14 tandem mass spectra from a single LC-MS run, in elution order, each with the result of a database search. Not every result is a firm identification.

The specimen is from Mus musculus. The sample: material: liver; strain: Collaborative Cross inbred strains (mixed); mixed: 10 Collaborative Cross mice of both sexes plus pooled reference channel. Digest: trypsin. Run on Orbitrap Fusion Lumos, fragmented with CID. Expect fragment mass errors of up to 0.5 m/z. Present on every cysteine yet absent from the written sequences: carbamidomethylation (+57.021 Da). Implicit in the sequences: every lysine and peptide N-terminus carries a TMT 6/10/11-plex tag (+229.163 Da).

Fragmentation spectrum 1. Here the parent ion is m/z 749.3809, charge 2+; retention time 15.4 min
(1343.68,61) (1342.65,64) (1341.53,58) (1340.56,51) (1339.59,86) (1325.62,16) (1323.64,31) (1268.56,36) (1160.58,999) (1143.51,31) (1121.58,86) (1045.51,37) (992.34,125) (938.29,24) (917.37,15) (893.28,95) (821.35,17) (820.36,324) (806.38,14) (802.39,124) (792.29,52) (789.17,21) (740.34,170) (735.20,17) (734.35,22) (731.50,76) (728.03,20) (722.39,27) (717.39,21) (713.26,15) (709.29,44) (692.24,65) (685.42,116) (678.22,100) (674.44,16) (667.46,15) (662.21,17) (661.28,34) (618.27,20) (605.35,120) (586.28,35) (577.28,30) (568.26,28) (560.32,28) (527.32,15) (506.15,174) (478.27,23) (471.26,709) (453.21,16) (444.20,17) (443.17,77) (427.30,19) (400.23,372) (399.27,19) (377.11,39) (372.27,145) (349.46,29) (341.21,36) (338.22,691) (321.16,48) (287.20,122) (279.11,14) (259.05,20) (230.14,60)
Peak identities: 338.22 (y2 +YR) | 453.21 (y3 +D) | 678.22 (y5 +PQ) | 893.28 (y7 +SQ) | 992.34 (y8 +V) | 1121.58 (y9 +E) | 377.11 (b1 +F) | 506.15 (b2 +E) | 605.35 (b3 +V) | 692.24 (b4 +S) | 820.36 (b5 +Q) | 917.37 (b6 +P) | 1045.51 (b7 +Q) | 1160.58 (b8 +D) | 1323.64 (b9 +Y) | 321.16 (y2-NH3) | 661.28 (y5-NH3) | 789.17 (y6-NH3) | 802.39 (b5-H2O) | 1143.51 (b8-NH3) | 478.27 (a2) | 577.28 (a3) | 792.29 (a5) | 740.34 (p-H2O^2) | 662.21 (y5-NH3 iso1) | 821.35 (b5 iso1)
Possible peptides: {"FEVSQPQDYR": "99%"}
PTMs: only the fixed ones
Calculated mass: 1496.7462 Da
Explained intensity: 58%
Observed mass: 1496.747 Da

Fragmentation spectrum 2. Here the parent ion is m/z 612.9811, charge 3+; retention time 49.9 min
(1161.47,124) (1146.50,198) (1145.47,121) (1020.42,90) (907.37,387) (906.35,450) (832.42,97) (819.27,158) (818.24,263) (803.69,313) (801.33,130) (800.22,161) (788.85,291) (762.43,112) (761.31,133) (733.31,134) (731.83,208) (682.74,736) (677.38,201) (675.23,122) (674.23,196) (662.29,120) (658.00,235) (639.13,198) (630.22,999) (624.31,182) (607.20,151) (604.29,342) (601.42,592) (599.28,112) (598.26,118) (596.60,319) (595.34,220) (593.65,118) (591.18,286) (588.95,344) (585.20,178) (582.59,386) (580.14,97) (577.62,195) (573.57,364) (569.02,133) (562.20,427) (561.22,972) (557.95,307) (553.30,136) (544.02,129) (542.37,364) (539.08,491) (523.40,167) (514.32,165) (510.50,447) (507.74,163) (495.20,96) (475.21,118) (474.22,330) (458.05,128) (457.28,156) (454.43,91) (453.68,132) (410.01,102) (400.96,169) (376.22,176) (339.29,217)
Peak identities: 474.22 (y4) | 561.22 (y5 +S) | 674.23 (y6 +I) | 761.31 (y7 +S) | 818.24 (y8 +G) | 604.29 (y11^2 +FEL) | 662.29 (y12^2 +D) | 630.22 (b4) | 906.35 (b6 +FE) | 510.50 (b7^2 +L) | 539.08 (b8^2 +G) | 582.59 (b9^2 +S) | 682.74 (b11^2 +IS) | 803.69 (b13^2 +NQ) | 1145.47 (b9-H2O) | 607.20 (p-H2O^3) | 475.21 (y4 iso1) | 562.20 (y5 iso1) | 819.27 (y8 iso1)
Possible peptides: {"LDGDFELGSISNQGR": "99%"}
PTMs: only the fixed ones
Calculated mass: 1835.9216 Da
Explained intensity: 45%
Observed mass: 1835.921 Da

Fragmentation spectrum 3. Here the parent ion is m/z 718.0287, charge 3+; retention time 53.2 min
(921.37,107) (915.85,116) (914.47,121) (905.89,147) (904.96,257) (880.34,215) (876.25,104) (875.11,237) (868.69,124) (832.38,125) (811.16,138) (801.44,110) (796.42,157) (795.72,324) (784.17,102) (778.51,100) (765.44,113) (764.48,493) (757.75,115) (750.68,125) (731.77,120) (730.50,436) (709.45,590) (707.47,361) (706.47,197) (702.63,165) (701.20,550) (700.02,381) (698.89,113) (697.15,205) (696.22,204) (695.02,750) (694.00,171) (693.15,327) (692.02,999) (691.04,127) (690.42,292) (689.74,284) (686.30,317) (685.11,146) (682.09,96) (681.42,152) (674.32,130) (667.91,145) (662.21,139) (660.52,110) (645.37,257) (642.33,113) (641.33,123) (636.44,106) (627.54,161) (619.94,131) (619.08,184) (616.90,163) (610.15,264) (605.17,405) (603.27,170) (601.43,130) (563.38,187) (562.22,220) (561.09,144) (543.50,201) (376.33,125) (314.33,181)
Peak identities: 562.22 (y4) | 764.48 (y6 +AM) | 641.33 (b5) | 801.44 (b6 +C) | 914.47 (b7 +I) | 543.50 (b10^2 +GGG) | 616.90 (b11^2 +M[Oxidation]) | 645.37 (b12^2 +G) | 695.02 (b13^2 +V) | 730.50 (b14^2 +A) | 795.72 (b15^2 +M) | 765.44 (y6 iso1)
Possible peptides: {"GVAALCIGGGM[Oxidation]GVAMCVQR": "90%"}
PTMs: oxidation on M11
Calculated mass: 2151.0624 Da
Explained intensity: 23%
Observed mass: 2151.064 Da

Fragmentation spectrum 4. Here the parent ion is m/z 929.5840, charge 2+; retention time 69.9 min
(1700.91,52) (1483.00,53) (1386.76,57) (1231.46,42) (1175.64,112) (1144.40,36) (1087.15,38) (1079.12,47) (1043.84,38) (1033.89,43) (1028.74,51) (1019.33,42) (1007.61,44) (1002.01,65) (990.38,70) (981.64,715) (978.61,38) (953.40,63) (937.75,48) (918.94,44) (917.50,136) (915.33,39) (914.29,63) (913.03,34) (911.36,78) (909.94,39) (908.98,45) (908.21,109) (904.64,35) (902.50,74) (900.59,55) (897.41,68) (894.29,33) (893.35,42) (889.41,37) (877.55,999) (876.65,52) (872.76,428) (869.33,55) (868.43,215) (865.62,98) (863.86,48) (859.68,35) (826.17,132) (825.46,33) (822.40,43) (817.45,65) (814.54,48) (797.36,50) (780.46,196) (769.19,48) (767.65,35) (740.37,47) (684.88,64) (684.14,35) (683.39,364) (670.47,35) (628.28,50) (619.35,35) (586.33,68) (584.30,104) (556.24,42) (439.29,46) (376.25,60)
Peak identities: 376.25 (y1 +K) | 586.33 (y3 +PI) | 780.46 (y5 +PP) | 877.55 (y6 +P) | 584.30 (b4) | 740.37 (b6 +VG) | 797.36 (b7 +G) | 868.43 (b8 +A) | 981.64 (b9 +L) | 556.24 (a4) | 683.39 (y4 or b5) | 1175.64 (y10 or b11) | 869.33 (b8 iso1)
Possible peptides: {"SGPIVGGALPPPPIK": "99%"}
PTMs: only the fixed ones
Calculated mass: 1857.1494 Da
Explained intensity: 50%
Observed mass: 1857.153 Da

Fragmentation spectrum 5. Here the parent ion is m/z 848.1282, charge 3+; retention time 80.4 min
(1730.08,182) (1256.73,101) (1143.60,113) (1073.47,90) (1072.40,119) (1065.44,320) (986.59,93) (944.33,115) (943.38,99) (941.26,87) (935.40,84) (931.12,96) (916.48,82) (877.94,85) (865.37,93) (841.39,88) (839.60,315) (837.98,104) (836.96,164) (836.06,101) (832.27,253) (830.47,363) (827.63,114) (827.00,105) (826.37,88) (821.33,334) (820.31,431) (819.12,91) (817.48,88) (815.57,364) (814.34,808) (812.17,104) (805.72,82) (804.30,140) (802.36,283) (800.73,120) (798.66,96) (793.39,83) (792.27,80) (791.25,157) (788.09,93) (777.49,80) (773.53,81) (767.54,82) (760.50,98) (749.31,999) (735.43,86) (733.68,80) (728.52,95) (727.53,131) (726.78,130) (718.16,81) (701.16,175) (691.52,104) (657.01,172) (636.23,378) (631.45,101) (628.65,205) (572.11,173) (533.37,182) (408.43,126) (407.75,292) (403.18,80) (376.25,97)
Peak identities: 376.25 (y1 +K) | 943.38 (y6) | 1072.40 (y7 +E) | 1143.60 (y8 +A) | 628.65 (b9^2) | 657.01 (b10^2 +G) | 800.73 (b13^2 +SAE) | 726.78 (b12-H2O^2) | 407.75 (y5^2 or b5^2) | 701.16 (b4 or y11^2) | 814.34 (y5 or b5) | 865.37 (y14^2 or b14^2) | 1073.47 (y7 iso1)
Possible peptides: {"QELTLTQVLGSAEEPPEDK": "90%"}
PTMs: only the fixed ones
Calculated mass: 2541.3580 Da
Explained intensity: 23%
Observed mass: 2541.363 Da

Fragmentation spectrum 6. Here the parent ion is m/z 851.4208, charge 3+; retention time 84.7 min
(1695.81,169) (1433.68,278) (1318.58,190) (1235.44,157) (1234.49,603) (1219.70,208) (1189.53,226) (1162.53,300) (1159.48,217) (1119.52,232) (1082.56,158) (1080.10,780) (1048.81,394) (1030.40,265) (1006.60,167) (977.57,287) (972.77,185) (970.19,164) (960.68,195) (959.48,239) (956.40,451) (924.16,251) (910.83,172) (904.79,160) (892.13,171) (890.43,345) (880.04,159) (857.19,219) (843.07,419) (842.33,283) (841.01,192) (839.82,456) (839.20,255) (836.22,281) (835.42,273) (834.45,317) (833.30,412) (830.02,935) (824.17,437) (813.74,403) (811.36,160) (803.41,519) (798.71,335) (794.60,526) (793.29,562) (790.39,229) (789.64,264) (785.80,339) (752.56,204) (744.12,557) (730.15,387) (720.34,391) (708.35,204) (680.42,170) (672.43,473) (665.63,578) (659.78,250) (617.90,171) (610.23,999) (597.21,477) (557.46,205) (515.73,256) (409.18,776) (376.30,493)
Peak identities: 409.18 (y3 +PHR) | 597.21 (y5 +GM) | 956.40 (y8 +VIM[Oxidation]) | 1119.52 (y9 +Y) | 1234.49 (y10 +D) | 617.90 (y10^2) | 557.46 (b3 +TII) | 672.43 (b4 +D) | 803.41 (b5 +M) | 890.43 (b6 +S) | 977.57 (b7 +S) | 1162.53 (b9 +AN) | 1219.70 (b10 +G) | 610.23 (b10^2) | 1318.58 (b11 +V) | 659.78 (b11^2) | 1433.68 (b12 +D) | 798.71 (b13^2 +Y) | 1695.81 (b14 +V) | 904.79 (b15^2 +I) | 1189.53 (b20^2) | 959.48 (b7-H2O) | 1030.40 (b8-H2O) | 708.35 (b12-H2O^2) | 1235.44 (y10 iso1)
Possible peptides: {"TIIDMSSANGVDYVIM[Oxidation]GMPHR": "80%", "TIIDMSSANGVDYVIMGM[Oxidation]PHR": "20%"}
Positional isomers that this scan does not fully resolve.
Observed mass: 2551.241 Da

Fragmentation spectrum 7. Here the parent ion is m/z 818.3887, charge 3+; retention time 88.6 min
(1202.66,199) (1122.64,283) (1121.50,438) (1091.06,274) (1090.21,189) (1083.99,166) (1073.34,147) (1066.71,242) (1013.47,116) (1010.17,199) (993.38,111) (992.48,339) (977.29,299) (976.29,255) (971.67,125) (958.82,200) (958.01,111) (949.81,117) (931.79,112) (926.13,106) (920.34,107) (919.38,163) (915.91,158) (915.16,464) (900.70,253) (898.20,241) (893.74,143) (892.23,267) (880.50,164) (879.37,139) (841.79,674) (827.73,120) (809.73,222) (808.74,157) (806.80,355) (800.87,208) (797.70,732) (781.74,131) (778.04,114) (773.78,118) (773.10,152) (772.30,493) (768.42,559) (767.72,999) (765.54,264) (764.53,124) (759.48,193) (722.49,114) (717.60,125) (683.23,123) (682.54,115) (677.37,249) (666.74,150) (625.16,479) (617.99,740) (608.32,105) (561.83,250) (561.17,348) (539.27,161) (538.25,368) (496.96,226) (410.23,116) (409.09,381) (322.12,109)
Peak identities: 322.12 (y2 +FR) | 409.09 (y3 +S) | 538.25 (y4 +E) | 625.16 (y5 +S) | 772.30 (y6 +F) | 919.38 (y7 +F) | 976.29 (y8 +G) | 666.74 (y11^2 +IEN) | 677.37 (b4) | 764.53 (b5 +S) | 879.37 (b6 +D) | 992.48 (b7 +I) | 1121.50 (b8 +E) | 617.99 (b9^2 +I) | 682.54 (b10^2 +E) | 767.72 (b12^2 +NG) | 841.79 (b13^2 +F) | 915.16 (b14^2 +F) | 1066.71 (b17^2 +SES) | 410.23 (y3 iso1) | 539.27 (y4 iso1) | 773.10 (y6 iso1) | 920.34 (y7 iso1) | 993.38 (b7 iso1) | 1122.64 (b8 iso1)
Possible peptides: {"TCSVSDIEIENGFFSESFR": "99%"}
PTMs: only the fixed ones
Calculated mass: 2452.1419 Da
Explained intensity: 49%
Observed mass: 2452.144 Da

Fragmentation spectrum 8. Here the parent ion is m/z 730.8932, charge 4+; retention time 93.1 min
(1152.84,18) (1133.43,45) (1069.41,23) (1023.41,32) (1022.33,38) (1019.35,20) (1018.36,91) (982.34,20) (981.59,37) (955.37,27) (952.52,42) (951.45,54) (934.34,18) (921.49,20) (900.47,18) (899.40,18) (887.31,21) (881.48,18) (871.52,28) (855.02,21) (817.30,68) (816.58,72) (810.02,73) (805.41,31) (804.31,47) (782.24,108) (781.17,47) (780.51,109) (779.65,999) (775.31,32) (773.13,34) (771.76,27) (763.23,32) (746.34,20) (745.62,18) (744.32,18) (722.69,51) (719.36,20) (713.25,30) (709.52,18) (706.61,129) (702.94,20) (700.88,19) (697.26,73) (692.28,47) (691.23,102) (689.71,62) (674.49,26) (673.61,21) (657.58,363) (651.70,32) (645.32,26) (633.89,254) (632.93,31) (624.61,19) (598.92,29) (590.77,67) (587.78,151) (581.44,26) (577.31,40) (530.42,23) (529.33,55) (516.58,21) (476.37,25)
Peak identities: 577.31 (y5) | 691.23 (y6 +N) | 804.31 (y7 +L) | 951.45 (y8 +F) | 779.65 (y21^3) | 899.40 (b6) | 633.89 (b15^3) | 657.58 (b16^3 +A) | 782.24 (b19^3 +FLN) | 706.61 (b17^3 or y13-H2O^2) | 692.28 (y6 iso1) | 805.41 (y7 iso1) | 952.52 (y8 iso1)
Possible peptides: {"VQQAQDLDHIIAAHEAFLNTITSR": "99%"}
PTMs: only the fixed ones
Calculated mass: 2919.5406 Da
Explained intensity: 54%
Observed mass: 2919.544 Da

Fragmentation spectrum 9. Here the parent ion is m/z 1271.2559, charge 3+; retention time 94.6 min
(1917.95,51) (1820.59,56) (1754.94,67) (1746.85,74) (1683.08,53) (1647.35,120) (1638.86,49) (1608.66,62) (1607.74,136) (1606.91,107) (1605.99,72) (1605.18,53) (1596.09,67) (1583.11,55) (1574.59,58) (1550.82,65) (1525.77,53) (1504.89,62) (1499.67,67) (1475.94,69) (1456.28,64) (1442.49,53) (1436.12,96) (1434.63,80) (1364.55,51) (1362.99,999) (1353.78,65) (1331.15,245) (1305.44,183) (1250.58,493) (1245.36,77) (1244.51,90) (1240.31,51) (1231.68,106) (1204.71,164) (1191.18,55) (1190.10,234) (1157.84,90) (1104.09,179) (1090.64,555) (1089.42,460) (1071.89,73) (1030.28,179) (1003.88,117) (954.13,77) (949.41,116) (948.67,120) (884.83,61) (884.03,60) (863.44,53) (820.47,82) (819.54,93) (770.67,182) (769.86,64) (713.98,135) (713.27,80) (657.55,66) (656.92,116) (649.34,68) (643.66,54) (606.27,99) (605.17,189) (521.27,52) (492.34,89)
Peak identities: 521.27 (y4) | 649.34 (y5 +Q) | 863.44 (y7 +TL) | 1089.42 (y9 +PE) | 1204.71 (y10 +D) | 1434.63 (y12 +TE) | 1606.91 (y14 +GD) | 1250.58 (y21^2) | 1362.99 (y23^2 +SH) | 1442.49 (y24^2 +C) | 492.34 (b2 +MM) | 605.17 (b3 +L) | 656.92 (b9^2) | 713.27 (b10^2 +L) | 769.86 (b11^2 +L) | 819.54 (b12^2 +V) | 884.03 (b13^2 +E) | 948.67 (b14^2 +E) | 1030.28 (b15^2 +Y) | 1240.31 (b19^2) | 1525.77 (b24^2) | 606.27 (b3 iso1)
Possible peptides: {"MMLPPECSHLLVEEYM[Oxidation]GDTEDPETLQAQFR": "99%"}
PTMs: oxidation on M16
Calculated mass: 3810.7452 Da
Explained intensity: 46%
Observed mass: 3810.746 Da

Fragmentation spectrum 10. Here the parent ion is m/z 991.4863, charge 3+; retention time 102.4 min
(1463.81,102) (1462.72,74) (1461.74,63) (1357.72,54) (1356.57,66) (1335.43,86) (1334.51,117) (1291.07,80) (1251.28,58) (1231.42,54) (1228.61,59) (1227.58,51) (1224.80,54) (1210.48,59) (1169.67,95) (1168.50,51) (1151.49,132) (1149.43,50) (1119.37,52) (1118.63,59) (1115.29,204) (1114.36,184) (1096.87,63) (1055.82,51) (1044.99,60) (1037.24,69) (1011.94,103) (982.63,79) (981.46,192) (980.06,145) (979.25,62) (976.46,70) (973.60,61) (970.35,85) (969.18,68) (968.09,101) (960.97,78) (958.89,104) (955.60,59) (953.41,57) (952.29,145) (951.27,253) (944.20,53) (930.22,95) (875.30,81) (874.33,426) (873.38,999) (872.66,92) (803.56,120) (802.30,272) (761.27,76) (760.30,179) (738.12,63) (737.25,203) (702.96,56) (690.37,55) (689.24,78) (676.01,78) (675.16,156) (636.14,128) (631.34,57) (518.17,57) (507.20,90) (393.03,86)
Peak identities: 393.03 (y3 +SMR) | 507.20 (y4 +N) | 636.14 (y5 +E) | 737.25 (y6 +T) | 951.27 (y8 +DV) | 1114.36 (y9 +Y) | 1227.58 (y10 +L) | 1356.57 (y11 +E) | 689.24 (b5) | 802.30 (b6 +L) | 930.22 (b16^2) | 1011.94 (b17^2 +Y) | 1118.63 (b19^2 +DV) | 1291.07 (b22^2 +TEN) | 1210.48 (y10-NH3) | 873.38 (b7 or b15^2) | 1334.51 (b23^2 or y24-H2O^2) | 738.12 (y6 iso1) | 952.29 (y8 iso1) | 1357.72 (y11 iso1)
Possible peptides: {"GAETTLALPM[Oxidation]ASDLELYDVTENSMR": "90%"}
PTMs: oxidation on M10
Calculated mass: 2971.4357 Da
Explained intensity: 44%
Observed mass: 2971.437 Da

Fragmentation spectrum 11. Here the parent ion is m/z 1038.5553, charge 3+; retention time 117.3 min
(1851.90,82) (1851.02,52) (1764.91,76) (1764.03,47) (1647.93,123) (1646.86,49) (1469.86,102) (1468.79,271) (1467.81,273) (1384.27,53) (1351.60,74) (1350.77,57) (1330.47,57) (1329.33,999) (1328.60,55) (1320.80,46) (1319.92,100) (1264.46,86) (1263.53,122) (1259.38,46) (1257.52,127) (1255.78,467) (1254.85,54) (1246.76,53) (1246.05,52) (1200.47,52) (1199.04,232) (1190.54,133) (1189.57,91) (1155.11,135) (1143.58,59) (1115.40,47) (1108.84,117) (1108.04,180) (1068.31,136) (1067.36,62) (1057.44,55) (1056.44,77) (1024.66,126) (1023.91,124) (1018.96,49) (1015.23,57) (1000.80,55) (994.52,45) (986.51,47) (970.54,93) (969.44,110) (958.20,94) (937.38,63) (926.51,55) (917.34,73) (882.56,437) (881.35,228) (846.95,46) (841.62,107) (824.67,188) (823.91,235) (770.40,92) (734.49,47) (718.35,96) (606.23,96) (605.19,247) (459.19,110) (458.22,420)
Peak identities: 458.22 (y4) | 605.19 (y5 +F) | 718.35 (y6 +L) | 881.35 (y7 +Y) | 1263.53 (y11) | 1350.77 (y12 +S) | 1646.86 (y15 +PQA) | 823.91 (y15^2) | 770.40 (b5) | 841.62 (b6 +A) | 969.44 (b7 +Q) | 1056.44 (b8 +S) | 1143.58 (b9 +S) | 1200.47 (b10 +G) | 1257.52 (b11 +G) | 1467.81 (b13 +PL) | 846.95 (b15^2 +PQ) | 1764.03 (b16 +A) | 882.56 (b16^2) | 1851.02 (b17 +S) | 1023.91 (b19^2 +PV) | 1199.04 (b22^2 +SVY) | 1328.60 (b24^2 +LF) | 1108.04 (b21-H2O^2) | 1189.57 (b22-H2O^2) | 1246.05 (b23-H2O^2) | 1319.92 (b24-H2O^2) | 459.19 (y4 iso1) | 606.23 (y5 iso1) | 1057.44 (b8 iso1) | 1264.46 (y11 iso1) | 1468.79 (b13 iso1)
Possible peptides: {"GLQELAQSSGGPLPQASPVSVYLFPGER": "99%"}
PTMs: only the fixed ones
Calculated mass: 3112.6396 Da
Explained intensity: 53%
Observed mass: 3112.644 Da

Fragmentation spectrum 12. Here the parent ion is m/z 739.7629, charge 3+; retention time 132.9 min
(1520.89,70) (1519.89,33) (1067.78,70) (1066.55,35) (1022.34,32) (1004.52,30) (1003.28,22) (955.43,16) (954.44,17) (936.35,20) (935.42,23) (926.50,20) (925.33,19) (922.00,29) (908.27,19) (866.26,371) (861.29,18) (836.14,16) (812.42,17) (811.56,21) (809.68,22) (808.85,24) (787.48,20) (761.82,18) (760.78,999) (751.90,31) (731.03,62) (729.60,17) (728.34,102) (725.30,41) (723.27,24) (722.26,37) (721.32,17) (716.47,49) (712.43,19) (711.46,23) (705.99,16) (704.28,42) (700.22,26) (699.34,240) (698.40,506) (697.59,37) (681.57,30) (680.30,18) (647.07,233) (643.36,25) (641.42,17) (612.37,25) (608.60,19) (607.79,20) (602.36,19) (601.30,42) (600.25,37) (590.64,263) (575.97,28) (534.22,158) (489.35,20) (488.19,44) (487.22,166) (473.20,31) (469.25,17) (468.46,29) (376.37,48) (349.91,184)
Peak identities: 376.37 (y1 +K) | 601.30 (y3 +PQ) | 698.40 (y4 +P) | 349.91 (y4^2) | 811.56 (y5 +I) | 935.42 (b7) | 1066.55 (b8 +M) | 534.22 (b8^2) | 590.64 (b9^2 +L) | 647.07 (b10^2 +L) | 1519.89 (b12 +NI) | 760.78 (b12^2) | 487.22 (y2-NH3) | 488.19 (y2-NH3 iso1) | 602.36 (y3 iso1) | 699.34 (y4 iso1)
Possible peptides: {"FTGDTLAMLLNIPPQK": "90%"}
PTMs: only the fixed ones
Calculated mass: 2216.2645 Da
Explained intensity: 64%
Observed mass: 2216.267 Da

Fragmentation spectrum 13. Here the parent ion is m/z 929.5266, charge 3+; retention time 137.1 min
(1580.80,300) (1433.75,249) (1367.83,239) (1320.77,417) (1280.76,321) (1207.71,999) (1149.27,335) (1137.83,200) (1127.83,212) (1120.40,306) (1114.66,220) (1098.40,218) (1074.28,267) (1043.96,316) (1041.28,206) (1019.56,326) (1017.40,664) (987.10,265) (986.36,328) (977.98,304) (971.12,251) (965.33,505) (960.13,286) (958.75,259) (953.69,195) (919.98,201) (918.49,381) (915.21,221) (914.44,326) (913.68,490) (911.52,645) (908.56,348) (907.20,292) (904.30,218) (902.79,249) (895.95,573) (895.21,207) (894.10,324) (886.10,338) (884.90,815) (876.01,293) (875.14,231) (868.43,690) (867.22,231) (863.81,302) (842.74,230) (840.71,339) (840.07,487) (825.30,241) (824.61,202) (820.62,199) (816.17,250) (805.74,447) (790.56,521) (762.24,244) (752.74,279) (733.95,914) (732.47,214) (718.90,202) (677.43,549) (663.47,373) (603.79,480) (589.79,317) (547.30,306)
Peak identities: 904.30 (y8) | 1019.56 (y9 +D) | 1120.40 (y10 +T) | 1207.71 (y11 +S) | 1320.77 (y12 +L) | 1433.75 (y13 +L) | 1580.80 (y14 +F) | 911.52 (y16^2 +QI) | 960.13 (y17^2 +P) | 1149.27 (y20^2 +QLH) | 868.43 (b5) | 547.30 (b7^2 +PQ) | 677.43 (b9^2 +IF) | 733.95 (b10^2 +L) | 790.56 (b11^2 +L) | 884.90 (b13^2 +ST) | 825.30 (b12-H2O^2) | 1041.28 (b16-H2O^2) | 876.01 (b13-NH3^2 or b13-H2O^2)
Possible peptides: {"FLQLHPQIFLLSTDESTVSLLR": "99%"}
PTMs: only the fixed ones
Calculated mass: 2785.5581 Da
Explained intensity: 39%
Observed mass: 2785.558 Da

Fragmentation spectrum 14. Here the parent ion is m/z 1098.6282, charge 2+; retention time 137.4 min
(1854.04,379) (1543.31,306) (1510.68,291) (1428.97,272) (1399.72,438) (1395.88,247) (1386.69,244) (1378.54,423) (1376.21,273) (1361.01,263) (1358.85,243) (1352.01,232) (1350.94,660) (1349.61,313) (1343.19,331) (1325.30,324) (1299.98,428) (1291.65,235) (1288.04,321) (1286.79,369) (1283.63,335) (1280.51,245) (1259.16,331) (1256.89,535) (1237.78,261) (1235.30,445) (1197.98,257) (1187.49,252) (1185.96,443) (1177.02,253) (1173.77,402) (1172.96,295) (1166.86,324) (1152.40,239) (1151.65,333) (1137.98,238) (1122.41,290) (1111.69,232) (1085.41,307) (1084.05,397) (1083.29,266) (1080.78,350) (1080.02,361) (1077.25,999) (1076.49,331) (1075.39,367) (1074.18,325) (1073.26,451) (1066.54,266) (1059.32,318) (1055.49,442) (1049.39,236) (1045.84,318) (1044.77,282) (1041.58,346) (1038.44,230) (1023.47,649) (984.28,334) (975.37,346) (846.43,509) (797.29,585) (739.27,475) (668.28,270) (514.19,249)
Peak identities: 514.19 (y4) | 797.29 (y7 +SPV) | 1023.47 (y9 +LL) | 1122.41 (y10 +V) | 1350.94 (y12 +EV) | 1854.04 (y17) | 846.43 (b6) | 975.37 (b7 +E) | 1173.77 (b9 +VV) | 1286.79 (b10 +L) | 1399.72 (b11 +L) | 1352.01 (y12 iso1)
Possible peptides: {"LLGSMDEVVLLSPVPELR": "90%"}
PTMs: only the fixed ones
Calculated mass: 2195.2438 Da
Explained intensity: 23%
Observed mass: 2195.242 Da